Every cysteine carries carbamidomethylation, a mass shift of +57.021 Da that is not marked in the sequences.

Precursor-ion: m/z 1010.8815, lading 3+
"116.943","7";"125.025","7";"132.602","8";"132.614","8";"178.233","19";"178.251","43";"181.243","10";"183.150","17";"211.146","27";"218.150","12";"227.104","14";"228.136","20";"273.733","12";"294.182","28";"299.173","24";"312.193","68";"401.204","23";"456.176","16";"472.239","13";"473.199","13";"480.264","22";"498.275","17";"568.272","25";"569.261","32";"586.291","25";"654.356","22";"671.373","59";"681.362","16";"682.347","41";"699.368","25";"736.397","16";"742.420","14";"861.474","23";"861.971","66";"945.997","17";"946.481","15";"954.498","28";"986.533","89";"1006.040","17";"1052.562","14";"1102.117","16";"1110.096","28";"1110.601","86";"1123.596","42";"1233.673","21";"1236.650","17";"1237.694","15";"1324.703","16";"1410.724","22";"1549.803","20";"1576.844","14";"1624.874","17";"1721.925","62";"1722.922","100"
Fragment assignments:
mz,ion
218.150,y2
671.373,y6
742.420,y7
986.533,y9
1123.596,y10
1236.650,y11
1410.724,y13
1624.874,y15
1721.925,y16
861.474,y16^2
954.498,y17^2
1110.096,y20^2
228.136,b2
299.173,b3
586.291,b6
699.368,b7
654.356,y6-NH3
945.997,y17-NH3^2
1052.562,y19-H2O^2
568.272,b6-H2O
569.261,b6-NH3
681.362,b7-H2O
682.347,b7-NH3
183.150,internal IP-CO
211.146,internal IP
294.182,internal PIT-H2O
312.193,internal PIT
401.204,internal SAEL
498.275,internal PITW
1722.922,y16 iso1
Suggested sequence: LNASAELIPITWPTLSSIHPFAPVEQAK
Match confidence: 0.99
Mods: none
Elemental formula: C141H220N34O40
Monoisotopic mass: 3029.6226 Da
Explained intensity: 66%
Organism: Caenorhabditis elegans
Residues whose order the peaks leave open: L1-N2, S4-E6, P9-T11, T14-L15, P20-F21, P23-Q26, A27-K28

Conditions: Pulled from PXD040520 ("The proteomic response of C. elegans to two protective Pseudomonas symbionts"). The biological material was derived from Caenorhabditis elegans. The sample: material: whole body; genotype: wild type; treatment: Escherichia coli OP50 (control); time: 12 h post L4 (young adult); medium: peptone-free medium plates. For digestion, trypsin was used. Recorded with HCD fragmentation (instrument: Orbitrap Fusion Lumos).